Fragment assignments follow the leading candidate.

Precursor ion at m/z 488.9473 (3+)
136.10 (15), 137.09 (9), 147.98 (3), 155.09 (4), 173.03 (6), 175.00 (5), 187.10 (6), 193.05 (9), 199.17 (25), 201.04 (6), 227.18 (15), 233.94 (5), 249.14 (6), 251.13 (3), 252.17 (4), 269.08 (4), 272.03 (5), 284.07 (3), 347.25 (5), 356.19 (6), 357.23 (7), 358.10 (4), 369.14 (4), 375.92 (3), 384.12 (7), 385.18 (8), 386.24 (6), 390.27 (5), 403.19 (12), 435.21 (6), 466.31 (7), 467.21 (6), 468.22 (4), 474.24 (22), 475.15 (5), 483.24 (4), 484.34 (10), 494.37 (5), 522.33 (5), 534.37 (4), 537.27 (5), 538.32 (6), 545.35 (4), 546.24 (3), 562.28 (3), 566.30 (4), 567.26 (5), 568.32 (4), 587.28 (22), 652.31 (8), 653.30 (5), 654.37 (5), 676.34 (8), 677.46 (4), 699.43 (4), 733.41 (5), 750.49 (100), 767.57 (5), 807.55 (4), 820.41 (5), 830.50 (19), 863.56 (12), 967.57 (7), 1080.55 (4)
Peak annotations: {"y1": 155.09, "y2": 269.08, "y4": 545.35, "y6": 733.41, "y7": 830.50, "y8": 967.57, "y8^2": 484.34, "y9": 1080.55, "y12^2": 676.34, "b2": 201.04, "b3": 272.03, "b4": 385.18, "b4^2": 193.05, "y2-H2O": 251.13, "y2-NH3": 252.17, "a2": 173.03, "Imm-Y": 136.10}
Rank 1: ISAILHPSTYLNK[Label:13C(6)15N(2)]
ID confidence: 99%
Alternative assignments: none in contention
Mods: a heavy SILAC label on K13
Molecular formula: C61[13C]6H109N15[15N]2O19
Theoretical neutral mass: 1463.8228 Da
Precursor mass error: -1.8 ppm
Bond coverage: 10 of 12
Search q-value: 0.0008
Organism: Homo sapiens
Neutral mass: 1463.820 Da

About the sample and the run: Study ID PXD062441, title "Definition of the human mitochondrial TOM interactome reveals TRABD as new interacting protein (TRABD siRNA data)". The specimen is from Homo sapiens. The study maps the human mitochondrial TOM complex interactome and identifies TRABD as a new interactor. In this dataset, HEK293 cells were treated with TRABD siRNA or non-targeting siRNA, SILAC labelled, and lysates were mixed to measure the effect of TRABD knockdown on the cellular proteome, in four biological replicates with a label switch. Sample conditions: strain: HEK293 Flp-In T-REx; material: whole cell lysate; medium: SILAC DMEM high glucose with 10% dialyzed FBS; time: 72 h after siRNA transfection; silac mix: TRABD siRNA versus non-targeting siRNA. Digestion protease: trypsin. For these measurements the instrument was Orbitrap Ascend and fragmentation was done by HCD. Fragment m/z values are accurate only to about 0.5.